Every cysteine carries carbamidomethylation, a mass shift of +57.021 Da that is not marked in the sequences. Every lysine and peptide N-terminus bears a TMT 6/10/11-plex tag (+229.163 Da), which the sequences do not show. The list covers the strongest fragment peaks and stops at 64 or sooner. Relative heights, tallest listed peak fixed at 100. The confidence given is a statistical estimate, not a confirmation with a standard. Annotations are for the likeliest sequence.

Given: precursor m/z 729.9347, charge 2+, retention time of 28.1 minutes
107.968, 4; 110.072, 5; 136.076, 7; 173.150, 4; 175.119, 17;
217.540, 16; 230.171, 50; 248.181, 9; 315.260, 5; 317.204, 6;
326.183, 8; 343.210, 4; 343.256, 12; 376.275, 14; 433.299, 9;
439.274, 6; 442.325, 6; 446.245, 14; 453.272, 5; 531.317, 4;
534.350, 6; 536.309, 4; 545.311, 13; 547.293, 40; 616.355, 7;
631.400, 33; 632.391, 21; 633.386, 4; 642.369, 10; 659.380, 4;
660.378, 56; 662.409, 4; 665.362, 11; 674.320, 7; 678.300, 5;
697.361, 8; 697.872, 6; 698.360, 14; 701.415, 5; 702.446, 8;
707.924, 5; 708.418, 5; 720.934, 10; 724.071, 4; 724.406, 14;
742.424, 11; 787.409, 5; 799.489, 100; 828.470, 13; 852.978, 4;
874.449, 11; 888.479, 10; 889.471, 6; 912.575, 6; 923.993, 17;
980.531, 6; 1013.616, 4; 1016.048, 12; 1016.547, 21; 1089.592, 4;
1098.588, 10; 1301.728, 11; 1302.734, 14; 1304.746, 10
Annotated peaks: y1 +K (376.28), y2 +G (433.30), y3 +T (534.35), y4 +P (631.40), y5 +A (702.45), y6 +P (799.49), y7 +I (912.58), y8 +T (1013.62), b1 +S (317.20), b2 +E (446.25), b3 +T (547.29), b4 +I (660.38), b6 +PA (828.47), y5-NH3++ (343.21), b4-H2O (642.37), precursor-H2O++ (720.93), whole tag (230.17)
Putative peptide: SETIPAPTGK
Chance of being right: 0.99
Formula: C59[13C]8H113N13[15N]2O20 | Calculated mass: 1457.8495 Da | Backbone bonds with an ion: 9 of 9 | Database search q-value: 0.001 | From protein: Somatotropin (Gh1, P01244) | Residues: 80-89 | Organism: Rattus norvegicus | Order not fixed by the main ion series: none

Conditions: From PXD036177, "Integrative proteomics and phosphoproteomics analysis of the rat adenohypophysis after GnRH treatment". Source species: Rattus norvegicus. Recorded for this sample: material: adenohypophysis; multiplexed conditions: negative control and GnRH (gonadorelin) treated. Digest: trypsin. Acquisition: HCD on Q Exactive HF.